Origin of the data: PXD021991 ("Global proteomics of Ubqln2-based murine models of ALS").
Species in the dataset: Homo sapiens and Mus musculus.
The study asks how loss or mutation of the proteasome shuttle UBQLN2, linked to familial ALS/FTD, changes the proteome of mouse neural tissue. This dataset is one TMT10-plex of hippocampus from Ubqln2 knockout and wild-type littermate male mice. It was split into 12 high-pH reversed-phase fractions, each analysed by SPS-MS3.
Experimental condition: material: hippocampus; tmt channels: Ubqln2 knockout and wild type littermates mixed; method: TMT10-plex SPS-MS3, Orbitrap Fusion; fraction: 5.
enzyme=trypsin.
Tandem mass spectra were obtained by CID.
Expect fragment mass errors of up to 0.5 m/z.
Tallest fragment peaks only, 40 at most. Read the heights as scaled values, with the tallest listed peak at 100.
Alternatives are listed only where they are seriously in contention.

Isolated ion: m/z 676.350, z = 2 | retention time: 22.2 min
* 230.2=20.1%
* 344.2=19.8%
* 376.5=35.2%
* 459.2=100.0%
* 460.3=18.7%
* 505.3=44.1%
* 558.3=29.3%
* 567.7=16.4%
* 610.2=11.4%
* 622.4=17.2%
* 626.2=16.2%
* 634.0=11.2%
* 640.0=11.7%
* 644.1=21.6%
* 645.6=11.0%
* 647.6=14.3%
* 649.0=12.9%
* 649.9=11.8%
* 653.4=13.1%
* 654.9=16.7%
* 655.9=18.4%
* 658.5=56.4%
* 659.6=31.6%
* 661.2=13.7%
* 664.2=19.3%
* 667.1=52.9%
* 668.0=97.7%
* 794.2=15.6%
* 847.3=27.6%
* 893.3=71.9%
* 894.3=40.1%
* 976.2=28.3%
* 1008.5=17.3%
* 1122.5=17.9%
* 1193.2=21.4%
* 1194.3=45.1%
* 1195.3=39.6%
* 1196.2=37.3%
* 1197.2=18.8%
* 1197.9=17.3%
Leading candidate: [+229.1629]-NDVC[+57.0215]EEK[+229.1629]
Confidence in the match: 99%
Competing matches: none close
Mods: a TMT 6/10/11-plex tag on the N-terminus, carbamidomethylation on C4 and a TMT 6/10/11-plex tag on K7; Calculated mass: 1350.6855 Da; Bond coverage: 5 of 6; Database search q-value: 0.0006; Measured neutral mass: 1350.685 Da; Residues whose order the peaks leave open: C4-E5
Fragment assignments: b1 = 344.2; y1 = 376.5; b2 = 459.2; b2 M+1 = 460.3; y2 = 505.3; b3 = 558.3; prec-H2O++ = 667.1; y4 = 794.2; b5 = 847.3; y5 = 893.3; y5 M+1 = 894.3; b6 = 976.2; y6 = 1008.5